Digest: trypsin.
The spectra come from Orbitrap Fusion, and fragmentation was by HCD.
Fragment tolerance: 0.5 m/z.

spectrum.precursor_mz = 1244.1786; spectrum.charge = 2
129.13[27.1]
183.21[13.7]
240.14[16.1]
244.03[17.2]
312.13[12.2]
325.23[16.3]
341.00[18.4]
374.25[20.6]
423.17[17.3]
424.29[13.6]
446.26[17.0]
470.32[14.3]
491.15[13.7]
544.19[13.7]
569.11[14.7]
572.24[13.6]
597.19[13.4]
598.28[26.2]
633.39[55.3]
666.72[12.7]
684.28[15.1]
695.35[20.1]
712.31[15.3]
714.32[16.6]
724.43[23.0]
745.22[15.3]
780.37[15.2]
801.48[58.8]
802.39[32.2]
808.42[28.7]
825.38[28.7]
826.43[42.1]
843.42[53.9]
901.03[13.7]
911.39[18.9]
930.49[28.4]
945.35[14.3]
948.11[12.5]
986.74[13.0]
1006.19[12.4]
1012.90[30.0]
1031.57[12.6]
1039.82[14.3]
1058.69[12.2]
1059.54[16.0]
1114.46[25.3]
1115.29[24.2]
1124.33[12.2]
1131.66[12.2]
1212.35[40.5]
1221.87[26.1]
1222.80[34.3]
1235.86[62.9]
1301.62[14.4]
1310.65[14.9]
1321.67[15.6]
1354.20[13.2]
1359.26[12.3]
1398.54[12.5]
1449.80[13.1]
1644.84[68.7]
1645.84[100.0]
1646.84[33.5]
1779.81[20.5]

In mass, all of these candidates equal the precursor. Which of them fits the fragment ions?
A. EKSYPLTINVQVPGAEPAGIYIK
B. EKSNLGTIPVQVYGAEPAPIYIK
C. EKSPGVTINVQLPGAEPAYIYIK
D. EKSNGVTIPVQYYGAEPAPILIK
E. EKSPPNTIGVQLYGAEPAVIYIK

Answer: B (EKSNLGTIPVQVYGAEPAPIYIK). Number of matched b and y ions: 4 for A, 13 for B, 8 for C, 3 for D and 5 for E.

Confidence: near certain, 99%
Interpreted peaks:
129.13: y1-H2O
240.14: b2-H2O
423.17: y3
572.24: b5
633.39: y5
712.31: b7-H2O
801.48: y7
802.39: y7 13C
825.38: b8-H2O
826.43: b8-NH3
843.42: b8
930.49: y8
1006.19: y19-H2O++
1058.69: y10
1644.84: y15